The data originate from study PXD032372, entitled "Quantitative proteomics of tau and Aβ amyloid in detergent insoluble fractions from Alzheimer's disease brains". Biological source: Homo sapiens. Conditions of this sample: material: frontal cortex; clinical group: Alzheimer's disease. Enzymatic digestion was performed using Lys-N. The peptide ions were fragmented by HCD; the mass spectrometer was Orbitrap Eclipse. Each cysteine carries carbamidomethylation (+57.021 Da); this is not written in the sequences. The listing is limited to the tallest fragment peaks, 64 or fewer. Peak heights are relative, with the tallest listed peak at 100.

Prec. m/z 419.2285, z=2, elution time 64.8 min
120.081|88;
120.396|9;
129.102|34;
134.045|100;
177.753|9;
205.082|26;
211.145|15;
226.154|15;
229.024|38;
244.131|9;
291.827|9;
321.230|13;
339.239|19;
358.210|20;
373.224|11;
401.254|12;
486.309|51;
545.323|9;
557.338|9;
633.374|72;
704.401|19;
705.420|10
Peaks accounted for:
ion	m/z
y_1	134.045
y_2	205.082
b_2	226.154
b_3	339.239
b_4	486.309
b_5	633.374
b_6	704.401
b_3-H2O	321.230
internal-PL	211.145
internal-PLF	358.210
immonium F	120.081
Best match: KPLFFAD
Estimated confidence: 0.80
Competing matches: KPFIFAD [0.20]
The fragments do not clearly separate these candidates.
Measured neutral mass: 836.442 Da